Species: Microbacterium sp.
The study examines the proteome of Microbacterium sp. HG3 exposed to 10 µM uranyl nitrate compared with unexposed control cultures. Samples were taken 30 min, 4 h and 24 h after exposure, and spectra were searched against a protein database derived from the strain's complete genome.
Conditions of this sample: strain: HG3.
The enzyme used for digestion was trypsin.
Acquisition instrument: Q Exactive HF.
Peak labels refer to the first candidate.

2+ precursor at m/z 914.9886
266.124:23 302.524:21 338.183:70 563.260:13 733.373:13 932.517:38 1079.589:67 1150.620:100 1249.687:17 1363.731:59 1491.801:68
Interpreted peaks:
266.12 → internal HQ
338.18 → b3
563.26 → b5-NH3
733.37 → b7-NH3
932.52 → y9
1079.59 → y10
1150.62 → y11
1249.69 → y12
1363.73 → y13
1491.80 → y14
Matches:
1) TVHQNVAFTLQVTGASR	0.90
Chemical formula: C79H129N25O25
Share of listed intensity explained: 96%
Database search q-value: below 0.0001
Residues the ladder does not order: T1-H3, T9-R17